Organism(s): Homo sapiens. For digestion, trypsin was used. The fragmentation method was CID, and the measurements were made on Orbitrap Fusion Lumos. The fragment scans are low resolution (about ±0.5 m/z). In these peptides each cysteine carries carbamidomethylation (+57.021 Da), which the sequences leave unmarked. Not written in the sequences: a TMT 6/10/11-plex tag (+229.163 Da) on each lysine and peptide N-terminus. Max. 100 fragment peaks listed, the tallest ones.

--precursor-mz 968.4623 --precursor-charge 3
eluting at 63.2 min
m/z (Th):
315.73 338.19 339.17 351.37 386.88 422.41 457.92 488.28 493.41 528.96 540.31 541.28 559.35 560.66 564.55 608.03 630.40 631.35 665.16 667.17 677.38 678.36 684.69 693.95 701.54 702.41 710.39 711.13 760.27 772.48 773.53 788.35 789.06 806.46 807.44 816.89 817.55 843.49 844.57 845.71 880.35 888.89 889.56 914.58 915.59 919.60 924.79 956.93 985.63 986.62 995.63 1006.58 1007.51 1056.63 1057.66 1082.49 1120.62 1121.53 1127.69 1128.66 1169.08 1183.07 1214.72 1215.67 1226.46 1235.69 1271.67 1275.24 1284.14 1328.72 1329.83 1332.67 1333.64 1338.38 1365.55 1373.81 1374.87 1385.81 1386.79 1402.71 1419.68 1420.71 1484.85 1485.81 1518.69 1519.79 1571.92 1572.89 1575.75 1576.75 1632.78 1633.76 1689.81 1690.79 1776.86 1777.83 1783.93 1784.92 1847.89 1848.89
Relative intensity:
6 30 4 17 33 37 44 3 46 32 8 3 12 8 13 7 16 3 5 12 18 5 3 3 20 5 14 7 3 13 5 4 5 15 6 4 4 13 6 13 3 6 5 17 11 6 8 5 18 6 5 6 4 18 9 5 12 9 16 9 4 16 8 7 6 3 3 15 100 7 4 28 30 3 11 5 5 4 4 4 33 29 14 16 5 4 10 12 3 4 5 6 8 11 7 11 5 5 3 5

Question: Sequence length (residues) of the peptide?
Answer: Residue count: 30.

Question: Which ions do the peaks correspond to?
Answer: 338.19 -> y2 | 351.37 -> b7 2+ | 386.88 -> b8 2+ | 422.41 -> b9 2+ | 457.92 -> b10 2+ | 488.28 -> b4 | 493.41 -> b11 2+ | 528.96 -> b12 2+ | 540.31 -> y4 | 559.35 -> b5 | 630.40 -> b6 | 631.35 -> b6 isotope | 665.16 -> b16 2+ | 667.17 -> y11 2+ | 677.38 -> y5 | 678.36 -> y5 isotope | 701.54 -> b7 | 702.41 -> b7 isotope | 710.39 -> y12 2+ | 772.48 -> b8 | 773.53 -> b8 isotope | 806.46 -> y6 | 807.44 -> y6 isotope | 816.89 -> y15 2+ | 843.49 -> b9 | 844.57 -> b9 isotope | 845.71 -> y16 2+ | 888.89 -> y17 2+ | 914.58 -> b10 | 915.59 -> b10 isotope | 919.60 -> y7 | 985.63 -> b11 | 995.63 -> y20 2+ | 1006.58 -> y8 | 1007.51 -> y8 isotope | 1056.63 -> b12 | 1057.66 -> b12 isotope | 1120.62 -> y9 | 1121.53 -> y9 isotope | 1127.69 -> b13 | 1128.66 -> b13 isotope | 1183.07 -> b26 2+ | 1214.72 -> b14 | 1215.67 -> b14 isotope | 1235.69 -> y10 | 1328.72 -> b16 | 1329.83 -> b16 isotope | 1332.67 -> y11 | 1365.55 -> b29 2+ | 1385.81 -> b17 | 1386.79 -> b17 isotope | 1402.71 -> y12-NH3 | 1419.68 -> y12 | 1420.71 -> y12 isotope | 1484.85 -> b18 | 1485.81 -> b18 isotope | 1518.69 -> y13 | 1519.79 -> y13 isotope | 1571.92 -> b19 | 1572.89 -> b19 isotope | 1575.75 -> y14 | 1632.78 -> y15 | 1689.81 -> y16 | 1776.86 -> y17 | 1783.93 -> b21 | 1784.92 -> b21 isotope | 1847.89 -> y18

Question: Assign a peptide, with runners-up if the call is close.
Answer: GGGSAAAAAAAAASGGGVSPDNSIEHSDYR
How sure: very high, 99%
Could also be: none in contention